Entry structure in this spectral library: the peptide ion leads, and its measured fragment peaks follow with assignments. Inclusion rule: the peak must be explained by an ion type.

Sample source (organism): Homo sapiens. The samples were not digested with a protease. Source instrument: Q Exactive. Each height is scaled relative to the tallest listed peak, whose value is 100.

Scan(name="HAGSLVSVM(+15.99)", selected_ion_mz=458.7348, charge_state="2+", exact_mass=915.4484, mz_values=[159.1128,166.0530,169.0973,181.1081,187.1076,201.1232,209.1029,265.1215,288.1550,326.6742,329.1818,335.1461,352.1548,353.1566,438.2450,448.2292,466.2399,537.3135,547.2976,565.3088,624.3441,634.3305,644.3589,652.3417,723.4160,733.3984,751.4100], intensity_values=[3,100,1,3,1,5,18,23,2,1,2,5,3,9,9,14,26,13,7,31,4,64,1,30,5,16,7], assignment=["int(VS-CO)","y1","int(VS-H2O)","a2","int(VS)","y2-CH4SO","b2","y2","y3-CH4SO","b7(2+)","int(AGSL)","b4-H2O","y3","b4","a5","b5-H2O","b5","a6","b6-H2O","b6","a7","b7-H2O","y7-CH4SO","b7","a8","b8-H2O","b8"])
Confidence: very high

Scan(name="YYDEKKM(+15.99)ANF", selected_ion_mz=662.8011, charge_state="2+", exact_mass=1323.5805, mz_values=[120.0788,136.0757,166.0862,245.0755,257.1956,263.1039,279.0974,280.1296,299.1388,327.1335,442.1615,467.7333,491.2293,499.7353,501.2686,562.2966,571.1990,580.2607,626.2946,690.3959,737.3681,754.3873,819.4351,827.3862,865.4119,883.4254,910.4251,934.4622,980.4419,981.4469,998.4614,1045.4628,1097.5308,1144.5112,1161.5071,1324.5852], intensity_values=[7,100,3,3,3,4,4,6,99,16,15,4,3,8,5,9,4,3,12,8,4,9,10,4,3,13,3,36,7,23,50,8,29,8,42,64], assignment=["immonium F","immonium Y","y1","int(DE)","int(KK)","y2-NH3","int(YD)","y2","a2","b2","b3","y8-CH4SO(2+)","y8-NH3(2+)","y8(2+)","int(DEKK)","y5-CH4SO","b4","b9(2+)","y5","y6-CH4SO","y6-NH3","y6","y7-CH4SO","b6","y7-H2O","y7","b7-CH4SO","y8-CH4SO","y8-H2O","y8-NH3","y8","b8","y9-CH4SO","y9-NH3","y9","precursor"])
Confidence: very high